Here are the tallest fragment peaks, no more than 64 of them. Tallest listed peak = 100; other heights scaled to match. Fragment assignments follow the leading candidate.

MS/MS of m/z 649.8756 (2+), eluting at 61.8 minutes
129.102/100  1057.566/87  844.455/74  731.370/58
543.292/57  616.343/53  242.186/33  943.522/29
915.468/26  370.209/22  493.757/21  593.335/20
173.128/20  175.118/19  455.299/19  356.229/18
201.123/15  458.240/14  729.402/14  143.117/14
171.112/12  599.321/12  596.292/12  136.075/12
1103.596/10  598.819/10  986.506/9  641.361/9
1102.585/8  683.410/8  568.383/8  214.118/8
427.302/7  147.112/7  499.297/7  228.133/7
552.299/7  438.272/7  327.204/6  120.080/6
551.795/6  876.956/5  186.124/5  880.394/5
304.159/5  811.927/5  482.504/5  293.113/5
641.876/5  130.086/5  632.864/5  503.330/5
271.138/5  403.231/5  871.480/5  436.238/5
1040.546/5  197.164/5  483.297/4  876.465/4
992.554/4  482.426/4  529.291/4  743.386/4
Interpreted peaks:
1057.566,y(10)+
844.455,y(8)+
731.370,y(7)+
616.343,y(6)+
242.186,b(2)+
943.522,y(9)+
593.335,y(11)++
175.118,y(1)+
455.299,b(4)+
356.229,b(3)+
599.321,y(6)-NH3+
641.361,parent-NH3++
683.410,b(6)+
568.383,b(5)+
214.118,internal NV
427.302,a(4)+
438.272,b(4)-NH3+
327.204,internal NVI
186.124,internal NV-CO
304.159,y(2)+
403.231,y(3)+
1040.546,y(10)-NH3+
529.291,y(10)++
What it could be: {"LKNVIN(deam)GGVVER": 0.99}
Mods: deamidation on N6
Molecular formula: C56H99N17O18
Calculated mass: 1297.7354 Da
Precursor error: +1.0 ppm
Backbone bonds with an ion: 9 of 11
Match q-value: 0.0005
Measured neutral mass: 1297.737 Da

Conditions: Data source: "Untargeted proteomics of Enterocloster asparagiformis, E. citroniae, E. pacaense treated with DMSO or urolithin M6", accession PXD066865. Recorded for this sample: material: cell lysate; treatment: vehicle (DMSO); time: 4 h. Proteolytic enzyme: trypsin. The data come from Orbitrap Fusion.